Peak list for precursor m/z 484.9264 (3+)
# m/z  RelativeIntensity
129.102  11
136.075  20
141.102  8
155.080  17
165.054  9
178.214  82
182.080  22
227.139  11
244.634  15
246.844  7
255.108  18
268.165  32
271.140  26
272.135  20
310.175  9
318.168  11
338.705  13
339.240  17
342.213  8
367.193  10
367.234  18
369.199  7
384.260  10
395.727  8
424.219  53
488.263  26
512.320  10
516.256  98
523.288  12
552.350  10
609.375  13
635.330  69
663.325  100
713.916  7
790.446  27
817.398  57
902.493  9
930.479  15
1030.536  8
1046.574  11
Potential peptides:
- DRPFFPGLVK[GG]Y, 99%
Modifications: a diglycine remnant of ubiquitin on K10; Molecular formula: C70H101N17O17; Calculated mass: 1451.7561 Da; Precursor error: +0.8 ppm; Explained intensity: 71%; Cleavages seen: 7 of 10; Observed mass: 1451.757 Da
Interpreted peaks: 663.325 -> b5 | 516.256 -> b4 | 635.330 -> a5 | 817.398 -> b7 | 424.219 -> y2 | 268.165 -> internal PGL | 790.446 -> y6 | 488.263 -> a4 | 182.080 -> y1 | 272.135 -> b2 | 136.075 -> immonium Y | 367.234 -> internal PGLV | 255.108 -> b2-NH3 | 155.080 -> internal PG | 930.479 -> b8 | 609.375 -> internal PGLVK[GG] | 523.288 -> y3 | 512.320 -> internal GLVK[GG] | 310.175 -> y4-NH3²⁺ | 902.493 -> a8 | 395.727 -> y6²⁺ | 342.213 -> internal VK[GG]

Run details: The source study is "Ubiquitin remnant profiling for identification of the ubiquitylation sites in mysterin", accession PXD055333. Organism(s): Homo sapiens. Conditions of this sample: strain: HEK293T; material: cells; genotype: mysterin RING finger and ATPase mutant (H4014N/K2426A/K2775A) overexpression; extract: K-ε-GG ubiquitin remnant peptide enrichment. Proteins were subjected to digestion with trypsin. Instrument: Orbitrap Fusion Lumos, HCD.